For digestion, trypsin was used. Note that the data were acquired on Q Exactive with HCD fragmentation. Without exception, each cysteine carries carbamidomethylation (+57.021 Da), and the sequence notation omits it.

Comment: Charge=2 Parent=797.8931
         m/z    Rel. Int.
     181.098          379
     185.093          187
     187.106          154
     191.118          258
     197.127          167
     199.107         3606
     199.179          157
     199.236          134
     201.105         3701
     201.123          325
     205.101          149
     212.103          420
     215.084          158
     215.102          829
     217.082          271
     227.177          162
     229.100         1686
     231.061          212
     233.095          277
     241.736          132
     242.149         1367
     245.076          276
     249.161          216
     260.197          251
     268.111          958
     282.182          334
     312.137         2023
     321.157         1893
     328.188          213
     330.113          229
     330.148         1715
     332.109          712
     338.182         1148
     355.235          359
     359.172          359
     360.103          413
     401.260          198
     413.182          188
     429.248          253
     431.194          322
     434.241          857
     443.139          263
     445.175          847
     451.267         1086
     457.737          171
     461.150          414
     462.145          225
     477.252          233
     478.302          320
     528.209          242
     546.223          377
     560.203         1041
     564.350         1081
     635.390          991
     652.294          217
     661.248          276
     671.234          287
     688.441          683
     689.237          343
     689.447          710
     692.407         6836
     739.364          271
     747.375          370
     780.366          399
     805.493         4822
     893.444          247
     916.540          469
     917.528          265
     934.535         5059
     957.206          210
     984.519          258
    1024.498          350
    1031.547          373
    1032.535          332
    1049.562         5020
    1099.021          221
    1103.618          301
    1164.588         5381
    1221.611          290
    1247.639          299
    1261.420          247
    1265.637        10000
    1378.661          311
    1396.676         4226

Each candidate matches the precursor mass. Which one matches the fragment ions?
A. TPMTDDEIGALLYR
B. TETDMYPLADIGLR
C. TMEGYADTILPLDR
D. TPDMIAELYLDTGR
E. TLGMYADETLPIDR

It's A: TPMTDDEIGALLYR.

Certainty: high
Peak identities: 338.182: y2 +YR; 451.267: y3 +L; 564.350: y4 +L; 635.390: y5 +A; 692.407: y6 +G; 805.493: y7 +I; 934.535: y8 +E; 1049.562: y9 +D; 1164.588: y10 +D; 1265.637: y11 +T; 1396.676: y12 +M; 747.375: y13²⁺ +P; 199.107: b2 +TP; 330.148: b3 +M; 431.194: b4 +T; 546.223: b5 +D; 661.248: b6 +D; 321.157: y2-NH3; 434.241: y3-NH3; 1031.547: y9-H2O; 1032.535: y9-NH3; 1378.661: y12-H2O; 181.098: b2-H2O; 312.137: b3-H2O; 413.182: b4-H2O; 528.209: b5-H2O; 199.179: int. LL-CO; 201.105: int. PM-CO; 205.101: int. MT-CO; 215.084: int. MT-H2O; 217.082: int. TD; 227.177: int. LL; 229.100: int. PM; 231.061: int. DD; 233.095: int. MT; 242.149: int. IGA; 245.076: int. DE; 332.109: int. TDD; 355.235: int. IGAL; 360.103: int. DDE; 445.175: int. PMTD; 461.150: int. TDDE; 560.203: int. PMTDD